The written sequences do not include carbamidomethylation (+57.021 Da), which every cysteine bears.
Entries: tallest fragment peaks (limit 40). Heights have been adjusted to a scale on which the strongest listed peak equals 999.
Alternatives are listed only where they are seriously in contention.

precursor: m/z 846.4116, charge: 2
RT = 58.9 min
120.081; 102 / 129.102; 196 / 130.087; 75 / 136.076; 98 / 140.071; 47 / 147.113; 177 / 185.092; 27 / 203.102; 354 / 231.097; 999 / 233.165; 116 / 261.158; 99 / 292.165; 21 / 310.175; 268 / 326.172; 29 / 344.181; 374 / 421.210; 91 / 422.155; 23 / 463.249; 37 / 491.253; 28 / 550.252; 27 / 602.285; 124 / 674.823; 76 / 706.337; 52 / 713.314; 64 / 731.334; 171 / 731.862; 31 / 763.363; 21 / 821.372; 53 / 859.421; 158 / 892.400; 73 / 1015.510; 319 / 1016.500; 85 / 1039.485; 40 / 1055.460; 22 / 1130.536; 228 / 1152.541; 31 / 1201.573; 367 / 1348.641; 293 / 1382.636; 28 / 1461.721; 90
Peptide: TELFADGVKEYEYK (very strong, 99%)
Calculated mass: 1690.8090 Da; Share of listed intensity explained: 87%; Protein match: Pyruvate kinase (pyk, A0AAX1K3G1); Location: 96-109; Taxon: Streptococcus mutans; Precursor neutral mass: 1690.809 Da
Assignments:
ion	m/z
F immonium	120.081
y(1)-H2O	129.102
y(1)-NH3	130.087
Y immonium	136.076
y(1)	147.113
a(2)	203.102
b(2)	231.097
internal-LF-CO	233.165
internal-LF	261.158
y(2)-H2O	292.165
y(2)	310.175
b(3)-H2O	326.172
b(3)	344.181
y(3)-H2O	421.210
internal-EYE	422.155
b(4)	491.253
internal-KEYE	550.252
y(4)	602.285
y(11) 2+	674.823
y(5)-H2O	713.314
y(6)	859.421
y(8)	1015.510
y(9)	1130.536
y(10)	1201.573
y(11)	1348.641
b(12)	1382.636
y(12)	1461.721

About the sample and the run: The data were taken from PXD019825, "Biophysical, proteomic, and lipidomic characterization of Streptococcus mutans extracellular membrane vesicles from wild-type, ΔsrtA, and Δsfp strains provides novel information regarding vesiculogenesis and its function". Sample from Streptococcus mutans serotype C. Sample conditions: material: cytoplasmic membrane; medium: Terleckyj defined medium; genotype: sfp deletion. Proteins were proteolysed with trypsin. Data acquired on Q Exactive HF.